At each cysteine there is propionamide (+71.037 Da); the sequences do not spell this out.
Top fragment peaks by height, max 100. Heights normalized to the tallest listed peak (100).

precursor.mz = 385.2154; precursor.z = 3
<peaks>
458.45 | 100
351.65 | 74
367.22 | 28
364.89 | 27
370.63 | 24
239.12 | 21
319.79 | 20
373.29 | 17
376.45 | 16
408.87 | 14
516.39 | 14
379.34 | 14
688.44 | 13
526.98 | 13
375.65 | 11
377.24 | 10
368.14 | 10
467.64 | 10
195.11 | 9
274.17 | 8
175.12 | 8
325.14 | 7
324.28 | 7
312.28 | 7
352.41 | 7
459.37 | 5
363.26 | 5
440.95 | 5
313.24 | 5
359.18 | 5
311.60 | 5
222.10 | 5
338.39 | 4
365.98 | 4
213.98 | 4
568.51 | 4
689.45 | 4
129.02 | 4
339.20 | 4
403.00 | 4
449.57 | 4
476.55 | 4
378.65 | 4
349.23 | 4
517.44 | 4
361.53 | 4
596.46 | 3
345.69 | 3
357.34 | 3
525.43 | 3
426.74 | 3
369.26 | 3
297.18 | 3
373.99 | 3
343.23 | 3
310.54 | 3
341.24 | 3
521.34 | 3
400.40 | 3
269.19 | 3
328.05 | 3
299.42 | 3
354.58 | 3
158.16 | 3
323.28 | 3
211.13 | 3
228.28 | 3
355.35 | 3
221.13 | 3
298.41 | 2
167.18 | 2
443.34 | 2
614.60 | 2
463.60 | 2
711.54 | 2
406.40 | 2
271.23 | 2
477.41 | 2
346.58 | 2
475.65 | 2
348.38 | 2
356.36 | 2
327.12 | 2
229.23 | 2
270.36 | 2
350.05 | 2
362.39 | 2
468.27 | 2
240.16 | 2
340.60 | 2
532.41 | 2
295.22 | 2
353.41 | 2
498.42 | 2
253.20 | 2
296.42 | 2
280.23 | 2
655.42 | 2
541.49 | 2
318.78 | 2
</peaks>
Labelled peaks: 175.12 (y1), 211.13 (a2), 221.13 (b2-H2O), 239.12 (b2), 274.17 (y2), 319.79 (b6++), 351.65 (y9+++), 375.65 (b7-NH3++ or b7-H2O++), 379.34 (precursor-H2O+++), 408.87 (y7++), 458.45 (y8++), 516.39 (y4), 517.44 (y4 iso1), 526.98 (y9++), 688.44 (y6), 689.45 (y6 iso1)
Candidate sequences:
1. THVKGDELVR - 0.99
Mods: none
Molecular formula: C49H84N16O16
Monoisotopic mass: 1152.6251 Da
Share of listed intensity explained: 45%
Backbone bonds with an ion: 7 of 9
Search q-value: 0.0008
Measured neutral mass: 1152.624 Da
Order not fixed by the main ion series: G5-D6, E7-L8

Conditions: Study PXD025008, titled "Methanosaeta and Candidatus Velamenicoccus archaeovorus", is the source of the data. Experimental condition: run type: fraction series; organism: Methanosaeta and Candidatus Velamenicoccus archaeovorus (enrichment culture); material: cells; medium: methanogenic medium with limonene as carbon source; extract: 10 000 S pellet (10kS cells); fraction: gel slice 10. Digestion protease: trypsin. MS instrument: LTQ Orbitrap Velos | fragmentation: CID. Fragment m/z values are accurate only to about 0.5.